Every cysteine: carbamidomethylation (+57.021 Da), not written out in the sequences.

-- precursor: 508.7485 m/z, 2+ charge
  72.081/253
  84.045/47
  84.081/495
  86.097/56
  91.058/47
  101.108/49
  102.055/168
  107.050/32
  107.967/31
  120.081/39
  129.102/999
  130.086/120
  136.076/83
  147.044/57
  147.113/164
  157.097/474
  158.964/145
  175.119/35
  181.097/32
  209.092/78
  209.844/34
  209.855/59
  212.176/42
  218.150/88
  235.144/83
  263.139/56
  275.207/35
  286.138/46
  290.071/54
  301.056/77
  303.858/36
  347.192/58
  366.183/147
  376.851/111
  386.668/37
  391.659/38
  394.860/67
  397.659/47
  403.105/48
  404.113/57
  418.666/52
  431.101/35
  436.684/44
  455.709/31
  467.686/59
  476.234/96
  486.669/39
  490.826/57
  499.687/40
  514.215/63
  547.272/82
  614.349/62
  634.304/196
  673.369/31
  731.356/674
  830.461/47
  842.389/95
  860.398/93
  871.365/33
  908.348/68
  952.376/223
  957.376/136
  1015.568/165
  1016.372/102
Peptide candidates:
#1 GVEPSAEEAK | almost certain
PTMs: none
Formula: C42H69N11O18
Calculated mass: 1015.4822 Da
Intensity explained: 62%
Bonds covered: 8 of 9
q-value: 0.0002
Observed mass: 1015.482 Da
Peak annotations: 147.113 y1; 218.150 y2; 347.192 y3; 476.234 y4; 547.272 y5; 634.304 y6; 731.356 y7; 366.183 y7²⁺; 860.398 y8; 157.097 b2; 286.138 b3; 130.086 y1-NH3; 842.389 y8-H2O; 129.102 a2; 514.215 int(PSAEE); 72.081 imm V; 84.045 imm E-H2O; 84.081 imm K-NH3; 101.108 imm K; 102.055 imm E

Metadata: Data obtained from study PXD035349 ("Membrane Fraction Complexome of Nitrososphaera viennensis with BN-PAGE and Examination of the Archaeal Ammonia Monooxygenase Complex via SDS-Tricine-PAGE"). The sample comes from Nitrososphaera viennensis EN76. Recorded for this sample: strain: EN76; material: membrane fraction; medium: freshwater medium with ammonium chloride and pyruvate; setting: continuous bioreactor culture; extract: n-dodecyl-beta-D-maltoside solubilised membrane proteins, gel bands. Proteolytic enzyme: trypsin. Which instrument? Q Exactive HF. These are deconvoluted peaks, so an ion of higher charge, the precursor included, can appear at its 1+ m/z.